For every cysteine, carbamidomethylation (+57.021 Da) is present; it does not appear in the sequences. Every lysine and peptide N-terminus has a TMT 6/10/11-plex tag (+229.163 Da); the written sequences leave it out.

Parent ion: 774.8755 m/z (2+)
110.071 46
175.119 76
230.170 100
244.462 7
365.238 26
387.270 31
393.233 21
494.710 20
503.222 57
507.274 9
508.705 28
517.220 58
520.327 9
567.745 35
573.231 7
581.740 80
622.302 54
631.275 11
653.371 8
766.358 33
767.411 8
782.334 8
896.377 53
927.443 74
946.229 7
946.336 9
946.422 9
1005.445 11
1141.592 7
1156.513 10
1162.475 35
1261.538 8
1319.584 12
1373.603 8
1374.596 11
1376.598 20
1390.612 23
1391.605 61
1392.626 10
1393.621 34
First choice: YNDCNHEVLR
Match probability: 99%
Also possible: -
Modified residues: only the fixed ones
Elemental formula: C62[13C]4H102N19[15N]O21S
Theoretical neutral mass: 1547.7354 Da
Matched intensity: 69%
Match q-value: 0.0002
Taxon: Chlamydomonas reinhardtii
Order not fixed by the main ion series: none
Annotated peaks: 175.12 [y1], 387.27 [y3], 653.37 [y5], 767.41 [y6], 927.44 [y7], 1156.51 [y9], 393.23 [b1], 507.27 [b2], 622.30 [b3], 782.33 [b4], 896.38 [b5], 517.22 [b6²⁺], 1162.48 [b7], 581.74 [b7²⁺], 1261.54 [b8], 631.28 [b8²⁺], 508.71 [b6-NH3²⁺], 573.23 [b7-NH3²⁺], 365.24 [a1], 766.36 [p-NH3²⁺], 110.07 [immonium H], 230.17 [intact tag]

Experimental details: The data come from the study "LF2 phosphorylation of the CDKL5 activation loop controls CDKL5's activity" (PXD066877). Material from Chlamydomonas reinhardtii was analysed. Sample details: method: TMT 6-plex, Q Exactive Plus. The peptides come from proteins digested with trypsin. For these spectra the fragmentation method was HCD.